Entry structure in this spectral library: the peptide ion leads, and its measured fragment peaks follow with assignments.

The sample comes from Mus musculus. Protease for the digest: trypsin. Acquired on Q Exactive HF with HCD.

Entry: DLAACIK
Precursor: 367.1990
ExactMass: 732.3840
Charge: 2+
Ion m/z	int	ion
102.056	0.04
104.053	0.04
110.071	0.07
120.081	0.07
129.102	0.18	y1-H2O
130.086	0.13	y1-NH3
141.102	0.06
143.082	0.03
143.118	0.27
147.113	0.23	y1
156.102	0.03
157.134	0.06
167.081	0.50
171.113	0.03
183.113	0.08
183.149	0.22
184.097	0.03
185.091	0.07
185.129	0.04
185.164	0.05
189.106	0.04
195.077	0.03
199.180	0.05
201.123	1.00	a2
209.103	0.06
211.144	0.07
215.085	0.04
216.667	0.12
216.694	0.05
229.118	0.13	b2
233.095	0.03
243.081	0.05
246.090	0.17	int. AAC
260.197	0.09	y2
267.109	0.03
268.167	0.03
270.169	0.02
276.154	0.02
293.144	0.03
301.329	0.06
329.192	0.09
331.179	0.06
334.216	0.44
338.146	0.04
363.206	0.08	y3
385.189	0.03
400.269	0.03
401.708	0.07
407.229	0.04
431.271	0.05
434.242	0.13	y4
437.229	0.04
440.263	0.03
442.277	0.04
451.229	0.04
457.288	0.39
505.280	0.43	y5
536.316	0.03
539.330	0.07
544.353	0.06
570.372	0.23
665.351	0.04
667.424	0.24
700.447	0.04
Probability correct: 99%

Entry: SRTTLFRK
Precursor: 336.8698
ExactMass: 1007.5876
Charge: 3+
Ion m/z	int	ion
101.071	0.09
110.072	0.07
115.087	0.08
115.663	0.07
120.081	0.27	imm F
129.102	0.17	y1-H2O
130.086	0.13	y1-NH3
136.076	0.16
147.113	0.18	y1
161.977	0.07
171.113	0.22
175.120	0.20
177.102	0.37
193.097	0.08
199.108	0.11
200.619	0.08
205.098	0.09
214.617	0.10	b4-H2O^2+
218.006	0.42
218.030	0.53
218.062	0.11
218.155	0.13
218.197	0.16
227.114	0.21	b2-NH3
244.140	0.16	b2
257.161	0.08
278.726	0.06
282.166	0.07
290.439	0.07
301.162	0.07
301.329	0.27
303.214	0.15	y2
318.833	0.16
322.189	0.46
345.189	0.13	b3
402.210	0.24
417.253	0.07
418.244	0.20	a4
428.224	0.09	b4-H2O
440.753	0.16
446.233	0.52	b4
450.284	0.74	y3
474.268	0.49
563.366	0.18	y4
575.316	1.00
585.297	0.12
818.746	0.07
999.960	0.06
Probability correct: 99%